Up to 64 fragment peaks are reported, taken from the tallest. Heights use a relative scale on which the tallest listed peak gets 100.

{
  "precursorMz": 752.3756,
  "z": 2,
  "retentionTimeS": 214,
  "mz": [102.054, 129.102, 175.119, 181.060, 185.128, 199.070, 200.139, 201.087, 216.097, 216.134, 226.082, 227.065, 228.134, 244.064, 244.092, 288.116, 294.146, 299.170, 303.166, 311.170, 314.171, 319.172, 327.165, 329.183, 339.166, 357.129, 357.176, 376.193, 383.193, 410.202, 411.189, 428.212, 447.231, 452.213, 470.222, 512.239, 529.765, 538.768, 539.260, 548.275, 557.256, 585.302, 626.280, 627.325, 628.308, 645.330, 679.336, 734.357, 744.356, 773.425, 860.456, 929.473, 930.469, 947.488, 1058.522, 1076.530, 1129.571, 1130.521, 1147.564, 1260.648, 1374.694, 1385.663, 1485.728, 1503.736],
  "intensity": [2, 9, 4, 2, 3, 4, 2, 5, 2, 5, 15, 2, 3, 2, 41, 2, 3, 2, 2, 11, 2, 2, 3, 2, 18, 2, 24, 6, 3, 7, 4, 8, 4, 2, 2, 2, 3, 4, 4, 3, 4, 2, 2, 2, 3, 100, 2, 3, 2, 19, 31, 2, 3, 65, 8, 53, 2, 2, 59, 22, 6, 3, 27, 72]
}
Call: ENLAESSKPTAGGSR
Match probability: 0.99
Mods: none | Formula: C60H102N20O25 | Theoretical neutral mass: 1502.7325 Da | Share of listed intensity explained: 88% | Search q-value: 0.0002
Fragment ions: 102.054 is a1, 175.119 is y1, 185.128 is LA internal, 200.139 is NL-CO internal, 201.087 is AE internal, 216.097 is a2, 216.134 is SK internal, 226.082 is b2-H2O, 227.065 is b2-NH3, 228.134 is NL internal, 244.092 is b2, 288.116 is AES internal, 299.170 is NLA internal, 303.166 is SSK internal, 314.171 is LAE internal, 319.172 is y3, 327.165 is PTAG internal, 329.183 is a3, 339.166 is b3-H2O, 357.176 is b3, 376.193 is y4, 410.202 is b4-H2O, 411.189 is b4-NH3, 428.212 is b4, 447.231 is y5, 470.222 is b9-NH3^2+, 529.765 is y11-H2O^2+, 538.768 is y11^2+, 548.275 is y6, 557.256 is b5, 626.280 is b6-H2O, 627.325 is y7-H2O, 628.308 is y7-NH3, 645.330 is y7, 679.336 is y14-NH3^2+, 773.425 is y8, 860.456 is y9, 929.473 is y10-H2O, 930.469 is y10-NH3, 947.488 is y10, 1058.522 is y11-H2O, 1076.530 is y11, 1147.564 is y12, 1260.648 is y13, 1374.694 is y14, 1503.736 is precursor

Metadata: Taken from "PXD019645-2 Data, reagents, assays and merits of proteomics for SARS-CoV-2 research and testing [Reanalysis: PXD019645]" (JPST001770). Protease used: trypsin. MS/MS acquired on Orbitrap Fusion Lumos.